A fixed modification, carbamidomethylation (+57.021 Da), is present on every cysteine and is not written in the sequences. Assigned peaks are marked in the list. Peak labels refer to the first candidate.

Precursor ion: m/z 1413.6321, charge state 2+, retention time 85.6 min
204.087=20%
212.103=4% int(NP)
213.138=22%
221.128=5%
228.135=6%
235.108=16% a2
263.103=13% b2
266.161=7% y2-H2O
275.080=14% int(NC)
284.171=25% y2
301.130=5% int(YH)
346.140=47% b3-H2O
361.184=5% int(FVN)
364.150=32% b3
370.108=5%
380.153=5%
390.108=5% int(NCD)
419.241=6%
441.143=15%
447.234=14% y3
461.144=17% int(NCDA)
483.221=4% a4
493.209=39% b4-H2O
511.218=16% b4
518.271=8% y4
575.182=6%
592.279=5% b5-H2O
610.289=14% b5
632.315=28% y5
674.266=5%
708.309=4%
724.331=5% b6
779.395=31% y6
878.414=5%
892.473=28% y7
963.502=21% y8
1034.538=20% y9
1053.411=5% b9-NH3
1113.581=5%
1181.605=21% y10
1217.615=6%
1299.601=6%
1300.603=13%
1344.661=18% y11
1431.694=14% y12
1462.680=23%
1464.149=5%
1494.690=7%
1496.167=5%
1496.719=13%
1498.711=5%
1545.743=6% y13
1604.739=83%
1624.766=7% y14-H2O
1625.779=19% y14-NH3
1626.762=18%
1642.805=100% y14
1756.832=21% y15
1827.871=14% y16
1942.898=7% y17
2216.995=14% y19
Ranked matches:
#1 DFTFVNCDANPNSYFAALFNAYHK (0.99)
PTMs: only the fixed ones; Elemental formula: C130H176N32O38S; Error: -1.7 ppm; Bonds covered: 21 of 23; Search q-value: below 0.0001; Source protein: Sushi domain-containing protein (DPMN_100300, A0A9D4LH93); Organism: Dreissena polymorpha; Order not fixed by the main ion series: D1-F2, H23-K24

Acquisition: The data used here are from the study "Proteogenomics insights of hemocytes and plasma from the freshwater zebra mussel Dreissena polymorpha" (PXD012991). The biological material was derived from Dreissena polymorpha. Proteins were subjected to digestion with trypsin. Recorded on Q Exactive.